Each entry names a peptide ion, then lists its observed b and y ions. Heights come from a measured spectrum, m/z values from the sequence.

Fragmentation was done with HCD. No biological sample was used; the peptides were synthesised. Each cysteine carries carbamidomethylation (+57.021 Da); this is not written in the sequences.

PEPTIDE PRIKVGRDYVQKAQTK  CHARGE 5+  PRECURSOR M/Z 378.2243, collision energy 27
```
m=127.584 h=3 b2 2+
m=147.113 h=22 y1
m=184.126 h=2 b3 2+
m=188.613 h=1 y3 2+
m=224.132 h=9 y4 2+
m=235.141 h=7 y6 3+
m=248.174 h=38 b4 2+
m=254.161 h=75 b2
m=269.849 h=5 b7 3+
m=288.179 h=7 y5 2+
m=297.708 h=26 b5 2+
m=308.191 h=53 b8 3+
m=352.208 h=11 y6 2+
m=362.545 h=24 b9 3+
m=367.245 h=14 b3
m=376.219 h=24 y3
m=395.568 h=32 b10 3+
m=401.743 h=8 y7 2+
m=431.902 h=80 y11 3+
m=438.254 h=41 b11 3+
m=447.256 h=77 y4
m=461.783 h=29 b8 2+
m=464.925 h=100 y12 3+
m=480.953 h=3 b12 3+
m=483.274 h=16 y8 2+
m=495.340 h=36 b4
m=504.632 h=4 b13 3+
m=507.623 h=8 y13 3+
m=543.314 h=36 b9 2+
m=545.318 h=2 y14 3+
m=547.318 h=4 b14 3+
m=575.351 h=26 y5
m=592.849 h=48 b10 2+
m=647.349 h=5 y11 2+
m=656.878 h=28 b11 2+
m=696.883 h=4 y12 2+
m=703.410 h=8 y6
```

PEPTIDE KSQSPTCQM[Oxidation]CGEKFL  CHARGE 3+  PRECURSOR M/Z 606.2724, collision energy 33
```
m=132.102 h=90 y1
m=216.134 h=22 b2
m=264.642 h=4 b5 2+
m=279.170 h=83 y2
m=315.166 h=42 b6 2+
m=344.193 h=45 b3
m=377.184 h=8 y6 2+
m=407.265 h=65 y3
m=431.225 h=100 b4
m=450.701 h=21 y7 2+
m=459.211 h=13 b8 2+
m=514.731 h=5 y8 2+
m=528.278 h=9 b5
m=532.729 h=27 b9 2+
m=536.308 h=9 y4
m=593.329 h=43 y5
m=629.325 h=81 b6
m=641.255 h=4 b11 2+
m=693.796 h=15 y11 2+
m=705.776 h=5 b12 2+
m=753.360 h=69 y6
m=789.356 h=45 b7
m=843.358 h=19 b14 2+
m=900.395 h=37 y7
m=917.415 h=36 b8
m=1028.454 h=7 y8
m=1064.450 h=7 b9
m=1188.485 h=4 y9
m=1410.545 h=6 b12
```

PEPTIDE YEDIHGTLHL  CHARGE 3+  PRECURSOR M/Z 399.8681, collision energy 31
```
m=132.102 h=12 y1
m=269.161 h=74 y2
m=293.113 h=13 b2
m=339.190 h=100 y6 2+
m=382.245 h=10 y3
m=395.732 h=16 y7 2+
m=408.140 h=17 b3
m=453.246 h=12 y8 2+
m=483.293 h=7 y4
m=517.767 h=12 y9 2+
m=540.314 h=57 y5
m=677.373 h=35 y6
```

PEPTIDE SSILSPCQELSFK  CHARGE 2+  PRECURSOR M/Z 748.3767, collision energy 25
```
m=147.113 h=2 y1
m=175.071 h=3 b2
m=288.155 h=46 b3
m=294.181 h=3 y2
m=381.213 h=7 y3
m=401.239 h=19 b4
m=456.218 h=1 y7 2+
m=488.271 h=16 b5
m=494.297 h=3 y4
m=504.745 h=25 y8 2+
m=548.261 h=13 y9 2+
m=585.324 h=1 b6
m=604.803 h=7 y10 2+
m=623.340 h=2 y5
m=661.345 h=5 y11 2+
m=704.861 h=1 y12 2+
m=745.355 h=1 b7
m=751.398 h=2 y6
m=873.413 h=1 b8
m=911.429 h=3 y7
m=1002.456 h=1 b9
m=1008.482 h=100 y8
m=1095.514 h=81 y9
m=1115.540 h=1 b10
m=1202.572 h=1 b11
m=1208.598 h=24 y10
m=1321.682 h=1 y11
m=1349.641 h=1 b12
```

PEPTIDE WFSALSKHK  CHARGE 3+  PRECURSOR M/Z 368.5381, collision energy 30
```
m=147.113 h=61 y1
m=250.153 h=13 y4 2+
m=284.172 h=90 y2
m=306.695 h=18 y5 2+
m=342.214 h=15 y6 2+
m=385.730 h=31 y7 2+
m=412.267 h=19 y3
m=459.264 h=22 y8 2+
m=499.299 h=100 y4
m=612.383 h=52 y5
m=683.420 h=35 y6
m=770.452 h=36 y7
```